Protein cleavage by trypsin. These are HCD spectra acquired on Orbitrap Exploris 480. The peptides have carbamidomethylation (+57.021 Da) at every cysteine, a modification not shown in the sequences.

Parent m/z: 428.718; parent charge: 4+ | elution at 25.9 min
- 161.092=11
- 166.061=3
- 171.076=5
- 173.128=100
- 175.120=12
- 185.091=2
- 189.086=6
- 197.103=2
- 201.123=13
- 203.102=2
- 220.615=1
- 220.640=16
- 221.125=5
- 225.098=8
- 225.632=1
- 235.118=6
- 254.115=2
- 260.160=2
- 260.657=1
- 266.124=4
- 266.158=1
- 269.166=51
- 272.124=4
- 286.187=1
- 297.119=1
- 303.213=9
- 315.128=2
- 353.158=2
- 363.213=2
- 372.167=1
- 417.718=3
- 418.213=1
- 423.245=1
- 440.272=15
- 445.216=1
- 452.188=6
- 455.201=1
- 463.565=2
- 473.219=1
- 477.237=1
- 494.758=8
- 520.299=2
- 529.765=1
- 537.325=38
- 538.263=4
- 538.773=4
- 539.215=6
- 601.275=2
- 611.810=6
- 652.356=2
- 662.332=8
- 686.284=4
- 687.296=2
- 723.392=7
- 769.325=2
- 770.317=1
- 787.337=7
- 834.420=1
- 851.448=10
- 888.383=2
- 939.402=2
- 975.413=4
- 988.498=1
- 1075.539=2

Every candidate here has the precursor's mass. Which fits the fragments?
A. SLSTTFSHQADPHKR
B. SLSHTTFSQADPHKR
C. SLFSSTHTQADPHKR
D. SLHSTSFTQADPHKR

SLSTTFSHQADPHKR (A). Ion types: b and y; matched: 15 for A, 10 for B, 10 for C and 10 for D.

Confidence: 0.99
Annotation: y1 at 175.120, y2 at 303.213, y3 at 440.272, y3++ at 220.640, y4 at 537.325, y4++ at 269.166, y5 at 652.356, y6 at 723.392, y7 at 851.448, y8 at 988.498, y8++ at 494.758, y9 at 1075.539, y10++ at 611.810, y11++ at 662.332, b2 at 201.123, y2-NH3 at 286.187, y3-NH3 at 423.245, y4-NH3 at 520.299, y4-NH3++ at 260.657, y7-NH3 at 834.420, y7-NH3++ at 417.718, y9-NH3++ at 529.765, a2 at 173.128, a3 at 260.160, internal ST-CO at 161.092, internal ST-H2O at 171.076, internal TT-H2O at 185.091, internal ST at 189.086, internal SH-CO at 197.103, internal TT at 203.102, internal SH at 225.098, internal PH at 235.118, internal HQ at 266.124, internal QAD at 315.128, internal SHQ at 353.158, internal PHK at 363.213, internal FSH at 372.167, internal HQAD at 452.188